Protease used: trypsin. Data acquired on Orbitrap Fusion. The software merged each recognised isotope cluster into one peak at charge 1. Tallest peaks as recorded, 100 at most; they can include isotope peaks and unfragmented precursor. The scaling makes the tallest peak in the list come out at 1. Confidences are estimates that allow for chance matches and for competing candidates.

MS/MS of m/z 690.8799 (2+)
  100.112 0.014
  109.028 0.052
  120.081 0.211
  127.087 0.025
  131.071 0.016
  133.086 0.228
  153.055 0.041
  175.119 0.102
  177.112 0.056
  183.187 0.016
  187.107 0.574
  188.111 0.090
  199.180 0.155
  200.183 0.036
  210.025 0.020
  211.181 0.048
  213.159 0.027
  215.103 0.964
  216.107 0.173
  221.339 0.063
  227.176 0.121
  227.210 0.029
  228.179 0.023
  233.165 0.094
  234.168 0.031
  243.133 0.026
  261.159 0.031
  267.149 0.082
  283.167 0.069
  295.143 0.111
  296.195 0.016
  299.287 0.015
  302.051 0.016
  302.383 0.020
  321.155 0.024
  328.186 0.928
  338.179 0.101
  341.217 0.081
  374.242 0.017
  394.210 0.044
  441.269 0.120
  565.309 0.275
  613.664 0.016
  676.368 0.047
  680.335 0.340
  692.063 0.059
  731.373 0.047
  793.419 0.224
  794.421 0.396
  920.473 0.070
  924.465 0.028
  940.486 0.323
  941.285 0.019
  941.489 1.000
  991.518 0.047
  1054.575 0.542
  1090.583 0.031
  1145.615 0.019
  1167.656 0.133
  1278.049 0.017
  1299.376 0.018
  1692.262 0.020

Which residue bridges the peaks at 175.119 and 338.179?
The step is 163.060; tyrosine (Y) has residue mass 163.063 and matches it.

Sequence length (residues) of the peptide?
11 residues in total.

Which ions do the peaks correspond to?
{"175.119": "y1", "338.179": "y2", "565.309": "y4", "680.335": "y5", "793.419": "y6", "940.486": "y7", "215.103": "b2", "328.186": "b3", "441.269": "b4", "321.155": "y2-17", "187.107": "a2", "199.180": "int LL-28", "213.159": "int VL", "227.176": "int LL", "233.165": "int LF-28", "261.159": "int LF", "374.242": "int LLF", "120.081": "imm F", "188.111": "a2 iso1", "200.183": "int LL-28 iso1", "216.107": "b2 iso1", "228.179": "int LL iso1", "234.168": "int LF-28 iso1"}

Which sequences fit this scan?
DVLLFIDNIYR - 99%

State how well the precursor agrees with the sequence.
The calculated m/z equals 690.8797; accordingly, the error equals +0.3 ppm.

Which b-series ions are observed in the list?
b2, b3 and b4.

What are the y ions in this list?
y1, y2, y4, y5, y6 and y7.

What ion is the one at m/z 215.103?
Identity of m/z 215.103: b2 - the first 2 residues (DV), charge 1+.